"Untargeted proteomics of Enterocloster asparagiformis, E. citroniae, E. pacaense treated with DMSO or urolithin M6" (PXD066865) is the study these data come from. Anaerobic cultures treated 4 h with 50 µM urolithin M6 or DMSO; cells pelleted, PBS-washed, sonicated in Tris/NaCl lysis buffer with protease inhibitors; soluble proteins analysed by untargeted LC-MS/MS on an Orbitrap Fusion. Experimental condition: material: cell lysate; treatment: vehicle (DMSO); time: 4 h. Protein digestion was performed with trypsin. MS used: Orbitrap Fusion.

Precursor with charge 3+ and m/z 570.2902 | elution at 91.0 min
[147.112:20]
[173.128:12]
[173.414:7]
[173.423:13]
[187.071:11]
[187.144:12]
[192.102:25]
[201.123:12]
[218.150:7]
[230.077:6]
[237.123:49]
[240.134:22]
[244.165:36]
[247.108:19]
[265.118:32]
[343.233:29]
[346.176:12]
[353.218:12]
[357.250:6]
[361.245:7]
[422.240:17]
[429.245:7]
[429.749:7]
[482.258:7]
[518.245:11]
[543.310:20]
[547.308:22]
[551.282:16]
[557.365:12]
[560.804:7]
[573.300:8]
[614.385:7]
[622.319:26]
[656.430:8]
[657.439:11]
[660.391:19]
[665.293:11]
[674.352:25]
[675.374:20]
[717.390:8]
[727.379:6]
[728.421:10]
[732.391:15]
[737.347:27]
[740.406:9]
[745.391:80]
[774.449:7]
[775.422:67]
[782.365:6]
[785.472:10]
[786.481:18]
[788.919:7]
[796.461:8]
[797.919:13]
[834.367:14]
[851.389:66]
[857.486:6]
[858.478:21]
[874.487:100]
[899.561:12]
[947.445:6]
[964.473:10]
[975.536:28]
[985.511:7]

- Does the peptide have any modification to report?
  No, none.

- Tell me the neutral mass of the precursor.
  1707.849 Da, calculated as (m/z − 1.00728) × 3.

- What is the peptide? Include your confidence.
  KVLSDMAINDAEGFAK, 0.99

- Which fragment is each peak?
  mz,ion
147.112,y1
201.123,y2-NH3
218.150,y2
422.240,y4
543.310,b5
551.282,y5
622.319,y6
674.352,b6
727.379,b7-H2O
737.347,y7
745.391,b7
782.365,y15-NH3^2
834.367,y8-NH3
851.389,y8
858.478,b8
947.445,y9-NH3
964.473,y9

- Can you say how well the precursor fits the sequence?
  The theoretical value, m/z 570.2907, yields a relative error of -0.8 ppm.

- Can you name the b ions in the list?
  b5, b6, b7 and b8.

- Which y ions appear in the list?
  y1, y2, y4, y5, y6, y7, y8 and y9.